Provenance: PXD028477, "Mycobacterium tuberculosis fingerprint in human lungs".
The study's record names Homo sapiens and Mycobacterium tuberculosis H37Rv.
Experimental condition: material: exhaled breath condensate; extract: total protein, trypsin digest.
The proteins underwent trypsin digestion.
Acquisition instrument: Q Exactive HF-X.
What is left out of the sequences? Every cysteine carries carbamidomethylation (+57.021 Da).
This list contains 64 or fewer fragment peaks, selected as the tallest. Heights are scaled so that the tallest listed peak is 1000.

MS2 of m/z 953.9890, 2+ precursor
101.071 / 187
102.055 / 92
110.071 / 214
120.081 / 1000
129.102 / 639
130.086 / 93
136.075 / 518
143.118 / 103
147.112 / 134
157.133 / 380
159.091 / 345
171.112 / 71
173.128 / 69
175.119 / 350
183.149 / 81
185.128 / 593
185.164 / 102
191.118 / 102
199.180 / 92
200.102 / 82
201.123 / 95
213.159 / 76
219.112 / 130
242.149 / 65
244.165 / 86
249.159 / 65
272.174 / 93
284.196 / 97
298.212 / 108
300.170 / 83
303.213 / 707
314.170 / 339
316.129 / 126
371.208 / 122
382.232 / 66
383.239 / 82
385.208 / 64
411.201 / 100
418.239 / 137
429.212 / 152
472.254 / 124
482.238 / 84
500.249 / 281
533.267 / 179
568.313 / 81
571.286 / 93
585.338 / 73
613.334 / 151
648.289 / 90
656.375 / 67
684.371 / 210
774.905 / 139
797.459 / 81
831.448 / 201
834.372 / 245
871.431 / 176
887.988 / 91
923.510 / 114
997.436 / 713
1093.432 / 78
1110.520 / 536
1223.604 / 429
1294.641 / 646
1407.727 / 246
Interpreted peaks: 175.119 is y1 +R; 303.213 is y2 +K; 418.239 is y3 +D; 533.267 is y4 +D; 648.289 is y5 +D; 834.372 is y6 +W; 997.436 is y7 +Y; 1110.520 is y8 +I; 1223.604 is y9 +L; 1294.641 is y10 +A; 1407.727 is y11 +L; 185.128 is b2 +AL; 314.170 is b3 +E; 500.249 is b4 +W; 613.334 is b5 +L; 684.371 is b6 +A; 797.459 is b7 +L; 482.238 is b4-H2O; 157.133 is a2; 472.254 is a4; 585.338 is a5; 656.375 is a6; 272.174 is int. WL-CO; 298.212 is int. LAL; 300.170 is int. WL; 316.129 is int. EW; 371.208 is int. WLA; 411.201 is int. LEW-H2O; 429.212 is int. LEW; 102.055 is imm(E); 136.075 is imm(Y); 159.091 is imm(W)
Best match: ALEWLALIYWDDDKR [confident, 99%]
Formula: C90H131N21O25 | Backbone bonds with an ion: 13 of 14 | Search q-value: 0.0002 | Source protein: Immunoglobulin heavy variable 2-5 (IGHV2-5, P01817) | Location: 65-79 | Measured neutral mass: 1905.963 Da